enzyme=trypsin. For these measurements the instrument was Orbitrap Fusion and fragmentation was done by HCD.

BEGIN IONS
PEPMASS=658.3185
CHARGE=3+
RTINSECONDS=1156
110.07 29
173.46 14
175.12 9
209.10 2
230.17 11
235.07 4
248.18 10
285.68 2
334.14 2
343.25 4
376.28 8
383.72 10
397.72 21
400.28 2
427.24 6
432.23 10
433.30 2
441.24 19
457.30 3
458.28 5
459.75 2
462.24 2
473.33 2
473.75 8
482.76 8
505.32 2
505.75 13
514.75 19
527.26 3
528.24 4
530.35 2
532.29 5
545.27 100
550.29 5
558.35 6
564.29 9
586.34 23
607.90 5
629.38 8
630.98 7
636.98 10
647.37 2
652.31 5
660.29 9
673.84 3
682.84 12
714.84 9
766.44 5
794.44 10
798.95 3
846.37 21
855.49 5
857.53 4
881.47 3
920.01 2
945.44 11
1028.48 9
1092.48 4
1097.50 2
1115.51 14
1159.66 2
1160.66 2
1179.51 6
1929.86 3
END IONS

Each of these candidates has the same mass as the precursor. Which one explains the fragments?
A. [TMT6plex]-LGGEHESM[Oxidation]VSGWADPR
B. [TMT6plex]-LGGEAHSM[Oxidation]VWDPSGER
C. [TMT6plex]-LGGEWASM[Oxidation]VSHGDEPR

Select B ([TMT6plex]-LGGEAHSM[Oxidation]VWDPSGER). The counts of b and y ions that match are 5 for A, 18 for B and 5 for C.

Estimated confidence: high, 99%
Annotation:
175.12: y1+
545.27: y5+
660.29: y6+
846.37: y7+
945.44: y8+
1092.48: y9+
1179.51: y10+
343.25: b1+
400.28: b2+
457.30: b3+
586.34: b4+
794.44: b6+
397.72: b6++
881.47: b7+
441.24: b7++
514.75: b8++
564.29: b9++
714.84: b11++
527.26: y5-H2O+
528.24: y5-NH3+
1028.48: y9-CH4SO+
1115.51: y10-CH4SO+
432.23: b7-H2O++
505.75: b8-H2O++
558.35: a4+
766.44: a6+
636.98: precursor-CH4SO+++
652.31: precursor-H2O+++
209.10: internal-AH
235.07: internal-SM[Oxidation]
334.14: internal-SM[Oxidation]V
110.07: H immonium
230.17: tag ion